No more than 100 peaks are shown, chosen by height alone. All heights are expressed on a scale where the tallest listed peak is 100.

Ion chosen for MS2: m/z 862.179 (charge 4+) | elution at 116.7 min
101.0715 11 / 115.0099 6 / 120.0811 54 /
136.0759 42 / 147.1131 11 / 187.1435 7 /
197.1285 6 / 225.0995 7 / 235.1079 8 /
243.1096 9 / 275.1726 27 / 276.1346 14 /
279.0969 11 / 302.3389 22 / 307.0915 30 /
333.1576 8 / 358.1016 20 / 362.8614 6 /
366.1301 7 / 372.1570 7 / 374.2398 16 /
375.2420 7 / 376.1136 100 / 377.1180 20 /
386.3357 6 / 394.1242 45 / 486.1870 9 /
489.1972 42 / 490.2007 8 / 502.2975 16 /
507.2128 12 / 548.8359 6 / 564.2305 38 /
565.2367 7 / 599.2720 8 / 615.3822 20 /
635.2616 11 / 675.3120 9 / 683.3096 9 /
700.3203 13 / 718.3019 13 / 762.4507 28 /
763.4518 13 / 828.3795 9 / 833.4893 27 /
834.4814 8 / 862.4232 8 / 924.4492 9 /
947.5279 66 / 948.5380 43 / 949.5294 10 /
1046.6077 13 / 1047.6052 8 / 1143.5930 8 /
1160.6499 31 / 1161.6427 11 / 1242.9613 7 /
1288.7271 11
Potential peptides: {"[+27.9949]-DYSLGATLNNEQITTVDFFQNVNAFLQVGAK": 0.90}
Formula: C154H233N39O51
Cleavages seen: 15 of 30
Source protein: Non-selective voltage-gated ion channel 1 (POR1, P04840)
Location: 175-205
Species: Saccharomyces cerevisiae
Measured neutral mass: 3444.687 Da
Order not fixed by the main ion series: D1-Y2, T7-Q20, G29-A30
Fragment ions:
- y1, 147.11
- y3, 275.17
- y4, 374.24
- y5, 502.30
- y6, 615.38
- y7, 762.45
- y8, 833.49
- y9, 947.53
- y10, 1046.61
- y11, 1160.65
- b2, 307.09
- b3, 394.12
- b4, 507.21
- b5, 564.23
- b6, 635.26
- b3-H2O, 376.11
- b4-H2O, 489.20
- b7-H2O, 718.30
- a2, 279.10
- a3, 366.13
- QN internal, 243.11
- FQ internal, 276.13
- NAF internal, 333.16
- immonium Q, 101.07
- immonium F, 120.08
- immonium Y, 136.08
- y4 isotope, 375.24
- b3-H2O isotope, 377.12
- b4-H2O isotope, 490.20
- b5 isotope, 565.24
- y7 isotope, 763.45
- y9 isotope, 948.54
- y10 isotope, 1047.61

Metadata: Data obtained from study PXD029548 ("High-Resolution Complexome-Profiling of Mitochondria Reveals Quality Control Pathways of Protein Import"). The biological source of the sample is Saccharomyces cerevisiae. The sample: material: isolated mitochondria; extract: digitonin-solubilised protein complexes, blue native gel slice; fraction: gel slice 113. The proteins underwent trypsin digestion. The instrument used was Orbitrap Exploris 480.